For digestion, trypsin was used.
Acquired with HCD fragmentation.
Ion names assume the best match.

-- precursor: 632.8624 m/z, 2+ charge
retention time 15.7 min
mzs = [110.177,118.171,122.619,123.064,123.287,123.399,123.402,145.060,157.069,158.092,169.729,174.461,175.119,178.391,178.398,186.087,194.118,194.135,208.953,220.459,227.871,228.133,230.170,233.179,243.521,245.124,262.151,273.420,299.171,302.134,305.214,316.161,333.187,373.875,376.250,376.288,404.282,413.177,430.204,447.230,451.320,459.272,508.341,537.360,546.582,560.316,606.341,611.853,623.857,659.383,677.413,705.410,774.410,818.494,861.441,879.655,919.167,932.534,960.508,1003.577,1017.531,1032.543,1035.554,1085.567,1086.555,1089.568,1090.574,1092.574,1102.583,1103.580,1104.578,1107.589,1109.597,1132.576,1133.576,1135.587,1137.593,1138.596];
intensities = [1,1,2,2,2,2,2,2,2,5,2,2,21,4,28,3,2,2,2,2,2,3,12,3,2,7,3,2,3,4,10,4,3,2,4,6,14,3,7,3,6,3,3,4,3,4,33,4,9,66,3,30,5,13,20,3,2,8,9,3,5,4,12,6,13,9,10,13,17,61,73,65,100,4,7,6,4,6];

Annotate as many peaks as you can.
175.12 = y1, 262.15 = y2, 333.19 = y3, 447.23 = y4, 560.32 = y5, 659.38 = y6, 774.41 = y7, 861.44 = y8, 404.28 = b1, 606.34 = b3, 705.41 = b4, 818.49 = b5, 932.53 = b6, 1003.58 = b7, 158.09 = y1-17, 245.12 = y2-17, 316.16 = y3-17, 430.20 = y4-17, 376.29 = a1, 677.41 = a4, 623.86 = precursor-18(2+), 299.17 = LNA internal, 302.13 = SDV internal, 305.21 = intact tag

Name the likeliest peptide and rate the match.
[TMTpro]-VSDVLNASR
Reliability: 99%
Also possible: none close

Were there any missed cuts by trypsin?
No missed sites.

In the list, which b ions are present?
b1, b3, b4, b5, b6 and b7.

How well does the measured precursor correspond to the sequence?
Expected m/z 632.8627; deviation -0.4 ppm.

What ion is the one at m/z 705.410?
The ion b4 gives the peak at m/z 705.410; it corresponds to the first 4 residues (VSDV), charge 1+.